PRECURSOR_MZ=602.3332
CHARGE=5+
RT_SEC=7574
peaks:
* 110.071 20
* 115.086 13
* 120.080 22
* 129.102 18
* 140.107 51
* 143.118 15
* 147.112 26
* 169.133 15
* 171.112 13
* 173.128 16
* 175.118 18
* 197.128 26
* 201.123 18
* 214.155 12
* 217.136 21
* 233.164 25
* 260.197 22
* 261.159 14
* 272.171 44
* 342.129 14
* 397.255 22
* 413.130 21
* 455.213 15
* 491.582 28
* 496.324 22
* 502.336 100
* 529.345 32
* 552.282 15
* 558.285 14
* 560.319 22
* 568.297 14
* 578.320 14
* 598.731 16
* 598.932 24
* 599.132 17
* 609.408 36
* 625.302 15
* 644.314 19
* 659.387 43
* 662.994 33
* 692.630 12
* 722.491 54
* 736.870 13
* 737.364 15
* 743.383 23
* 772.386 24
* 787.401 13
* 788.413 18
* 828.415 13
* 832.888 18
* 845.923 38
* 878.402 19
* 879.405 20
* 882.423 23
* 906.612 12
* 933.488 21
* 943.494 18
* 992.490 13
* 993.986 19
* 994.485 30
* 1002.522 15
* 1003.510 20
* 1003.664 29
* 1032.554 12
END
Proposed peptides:
  QLVARPDVVEMHDVTAQDPK[+56.0262]LLVHLK: toss-up, 40%
Observed mass: 3006.630 Da
Fragment assignments:
110.071	Imm-H
129.102	y1-H2O
147.112	y1
214.155	a2
260.197	y2
397.255	y3
496.324	y4
502.336	y8^2
598.731	parent-H2O^5
598.932	parent-NH3^5
599.132	parent-NH3^5 iso1
609.408	y5
722.491	y6
736.870	b13-H2O^2
737.364	b13-NH3^2
906.612	y7
993.986	b18-H2O^2
994.485	b18-NH3^2
1003.664	y8

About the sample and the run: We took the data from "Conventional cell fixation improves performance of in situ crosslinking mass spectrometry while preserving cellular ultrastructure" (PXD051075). The study's record names Escherichia coli and Homo sapiens. Conditions of this sample: strain: A549; material: cells; treatment: 4% formaldehyde fixation; dose: 1 mM labeling reagent; time: 30 min labeling; medium: Ham's F-12K with 10% FBS. The peptides come from proteins digested with trypsin. Fragmentation was carried out by HCD, with Orbitrap Eclipse as the instrument.